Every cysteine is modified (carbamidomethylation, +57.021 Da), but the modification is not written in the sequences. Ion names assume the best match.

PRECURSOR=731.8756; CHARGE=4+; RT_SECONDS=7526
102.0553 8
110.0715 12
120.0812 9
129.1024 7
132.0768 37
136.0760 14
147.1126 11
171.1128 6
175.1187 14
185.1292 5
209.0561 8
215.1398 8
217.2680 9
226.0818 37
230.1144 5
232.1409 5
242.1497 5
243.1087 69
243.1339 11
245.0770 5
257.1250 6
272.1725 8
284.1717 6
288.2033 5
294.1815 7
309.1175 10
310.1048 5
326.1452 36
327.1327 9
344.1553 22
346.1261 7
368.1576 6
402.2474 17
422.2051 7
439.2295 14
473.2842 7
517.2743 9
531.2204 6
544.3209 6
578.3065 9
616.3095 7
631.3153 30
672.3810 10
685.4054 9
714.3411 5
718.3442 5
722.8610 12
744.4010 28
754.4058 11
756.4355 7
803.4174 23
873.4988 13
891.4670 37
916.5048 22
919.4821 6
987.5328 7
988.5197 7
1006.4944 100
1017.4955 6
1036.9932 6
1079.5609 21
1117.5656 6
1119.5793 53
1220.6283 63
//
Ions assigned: 102.0553 Imm-E | 110.0715 Imm-H | 129.1024 y1-H2O | 147.1126 y1 | 171.1128 b2 | 284.1717 y2 | 754.4058 y6 | 1079.5609 y20-H2O^2
Best hit: AVVHAVDGTAENGIHPLSSSEVDELIHK
Estimated probability: 0.60
Precursor neutral mass: 2923.473 Da
Looks chimeric with: NQTIDFLNDNIR (2+), giving 175.1187 y1 | 243.1087 b2 | 288.2033 y2 | 344.1553 b3 | 402.2474 y3 | 517.2743 y4 | 631.3153 y5 | 744.4010 y6 | 891.4670 y7 | 1006.4944 y8 | 1119.5793 y9 | 1220.6283 y10

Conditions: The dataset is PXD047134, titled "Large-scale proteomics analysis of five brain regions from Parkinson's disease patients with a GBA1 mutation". The analysed material came from Homo sapiens. Sample details: material: brain tissue; clinical group: control. Protease for the digest: trypsin. Note that the data were acquired on Q Exactive HF with HCD fragmentation.